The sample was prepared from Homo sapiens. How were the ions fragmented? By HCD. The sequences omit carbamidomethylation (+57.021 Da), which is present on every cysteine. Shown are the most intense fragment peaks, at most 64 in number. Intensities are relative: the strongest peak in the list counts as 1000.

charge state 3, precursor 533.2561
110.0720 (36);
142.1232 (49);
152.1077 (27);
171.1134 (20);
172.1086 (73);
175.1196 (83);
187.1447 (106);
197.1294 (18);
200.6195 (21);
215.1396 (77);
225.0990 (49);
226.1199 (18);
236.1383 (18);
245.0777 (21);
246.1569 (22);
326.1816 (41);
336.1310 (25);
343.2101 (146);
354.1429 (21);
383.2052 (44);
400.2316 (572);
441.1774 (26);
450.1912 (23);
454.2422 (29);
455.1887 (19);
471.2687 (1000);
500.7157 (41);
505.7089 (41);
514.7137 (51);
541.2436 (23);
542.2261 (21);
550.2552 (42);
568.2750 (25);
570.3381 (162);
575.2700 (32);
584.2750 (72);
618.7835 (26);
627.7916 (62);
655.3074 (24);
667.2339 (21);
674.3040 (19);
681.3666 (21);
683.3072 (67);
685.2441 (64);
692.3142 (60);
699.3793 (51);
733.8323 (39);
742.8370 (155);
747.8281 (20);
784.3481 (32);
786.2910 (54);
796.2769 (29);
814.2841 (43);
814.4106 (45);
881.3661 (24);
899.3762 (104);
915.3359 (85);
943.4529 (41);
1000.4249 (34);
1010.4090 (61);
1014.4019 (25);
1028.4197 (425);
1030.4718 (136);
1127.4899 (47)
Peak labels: immonium H 110.0720, internal-VA 171.1134, y3++ 172.1086, y1+ 175.1196, a2+ 187.1447, b2-H2O+ 197.1294, y4++ 200.6195, b2+ 215.1396, internal-SH 225.0990, internal-AGP 226.1199, y5++ 236.1383, internal-ED 245.0777, y2+ 246.1569, y3-NH3+ 326.1816, internal-ESH-H2O 336.1310, y3+ 343.2101, internal-ESH 354.1429, y4-NH3+ 383.2052, y4+ 400.2316, internal-ESHS 441.1774, b8++ 450.1912, y5-NH3+ 454.2422, internal-TESH 455.1887, y5+ 471.2687, b9-H2O++ 505.7089, b9++ 514.7137, b5+ 568.2750, y6+ 570.3381, y11-H2O++ 575.2700, y11++ 584.2750, y12-H2O++ 618.7835, y12++ 627.7916, b6+ 655.3074, y7-H2O+ 681.3666, y13-H2O++ 683.3072, y13++ 692.3142, y7+ 699.3793, y14-H2O++ 733.8323, y14++ 742.8370, b7+ 784.3481, y8+ 814.4106, b8-H2O+ 881.3661, b8+ 899.3762, y9+ 943.4529, a9+ 1000.4249, b9-H2O+ 1010.4090, b9+ 1028.4197, b10+ 1127.4899
Rank 1: LTESHSEDEVAGPAR, probability 0.99
Error: +5.3 ppm
Taxon: Homo sapiens
Neutral mass: 1596.746 Da